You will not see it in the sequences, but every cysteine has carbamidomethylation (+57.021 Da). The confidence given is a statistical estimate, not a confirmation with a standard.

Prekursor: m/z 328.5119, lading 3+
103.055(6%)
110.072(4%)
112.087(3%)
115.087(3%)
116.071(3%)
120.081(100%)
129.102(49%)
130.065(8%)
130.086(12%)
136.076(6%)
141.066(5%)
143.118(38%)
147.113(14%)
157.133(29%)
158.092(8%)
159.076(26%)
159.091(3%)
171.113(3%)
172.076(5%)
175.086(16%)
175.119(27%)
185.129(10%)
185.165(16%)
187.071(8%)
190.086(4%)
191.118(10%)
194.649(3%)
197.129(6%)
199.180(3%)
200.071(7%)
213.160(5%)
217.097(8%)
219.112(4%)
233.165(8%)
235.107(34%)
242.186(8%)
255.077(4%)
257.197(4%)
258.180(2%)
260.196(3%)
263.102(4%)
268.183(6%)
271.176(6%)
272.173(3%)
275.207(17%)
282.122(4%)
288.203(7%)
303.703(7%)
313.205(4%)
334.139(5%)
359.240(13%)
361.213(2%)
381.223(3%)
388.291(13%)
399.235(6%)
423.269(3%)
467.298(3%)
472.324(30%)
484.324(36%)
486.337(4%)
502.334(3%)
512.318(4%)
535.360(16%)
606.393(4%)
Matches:
* DFDAFIKK | 0.99
Chemical formula: C47H70N10O13 | Precursor error: +1.5 ppm | Intensity explained: 41% | Cleavages seen: 6 of 7 | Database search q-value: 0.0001 | Protein: Matrix AAA protease MAP-1 (map-1, Q7RVQ0) | Position in protein: 98-105 | Measured neutral mass: 982.514 Da | Residues whose order the peaks leave open: D1-F2
Annotated peaks:
120.081 → imm(F)
129.102 → y1-H2O
130.086 → y1-NH3
147.113 → y1
194.649 → y3++
235.107 → a2
257.197 → y2-H2O
258.180 → y2-NH3
263.102 → b2
268.183 → y4++
275.207 → y2
303.703 → y5++
334.139 → internal FDA
361.213 → y6++
388.291 → y3
535.360 → y4
606.393 → y5

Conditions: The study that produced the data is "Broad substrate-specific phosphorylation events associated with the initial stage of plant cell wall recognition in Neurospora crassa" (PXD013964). The sample analysed here came from Neurospora crassa. Proteolytic enzyme: trypsin. The mass spectrometer was Q Exactive.